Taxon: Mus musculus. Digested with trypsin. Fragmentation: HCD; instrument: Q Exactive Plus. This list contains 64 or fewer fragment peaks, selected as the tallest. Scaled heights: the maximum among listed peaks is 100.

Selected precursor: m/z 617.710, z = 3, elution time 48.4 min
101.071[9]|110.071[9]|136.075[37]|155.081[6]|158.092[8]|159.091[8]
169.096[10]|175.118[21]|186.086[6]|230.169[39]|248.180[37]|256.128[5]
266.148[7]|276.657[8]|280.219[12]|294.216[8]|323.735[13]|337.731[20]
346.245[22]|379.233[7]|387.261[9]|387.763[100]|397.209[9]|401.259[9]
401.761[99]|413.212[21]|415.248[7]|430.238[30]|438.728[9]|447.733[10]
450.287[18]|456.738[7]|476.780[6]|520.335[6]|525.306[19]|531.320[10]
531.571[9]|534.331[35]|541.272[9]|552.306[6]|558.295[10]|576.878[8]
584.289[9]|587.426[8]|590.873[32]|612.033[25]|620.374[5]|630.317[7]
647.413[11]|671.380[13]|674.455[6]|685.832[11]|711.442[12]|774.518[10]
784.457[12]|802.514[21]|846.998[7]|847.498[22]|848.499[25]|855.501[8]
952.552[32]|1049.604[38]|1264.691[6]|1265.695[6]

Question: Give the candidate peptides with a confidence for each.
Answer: [+229.1629]-K[+229.1629]SQPPALLQPGTR
ID confidence: near certain, 99%

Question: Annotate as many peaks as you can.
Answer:
b3 2+	401.761
intact tag	230.169
y10	1049.604
b6 2+	534.331
b7 2+	590.873
y9	952.552
y4	430.238
prec-NH3 3+	612.033
y1	175.118
b3	802.514
y4-NH3	413.212
b2 2+	337.731
y10 2+	525.306
b4 2+	450.287
y6	671.380
b9 2+	711.442
y7	784.457
b8 2+	647.413
internal PA	169.096
a3	774.518
y5	558.295
Imm-Q	101.071
y5-NH3	541.272
b1 2+	294.216
b1	587.426
y1-NH3	158.092
y8	855.501
internal PPAL	379.233
internal PPA	266.148
b2	674.455
internal PG	155.081
y12 M+1	1265.695
y12	1264.691
y9 2+	476.780
internal PPALLQ	620.374
internal PGT	256.128

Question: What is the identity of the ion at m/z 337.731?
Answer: At m/z 337.731 the ion is b2 2+, which denotes the first 2 residues (KS), charge 2+.

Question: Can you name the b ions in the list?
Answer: b1, b2, b3, b4, b6, b7, b8 and b9.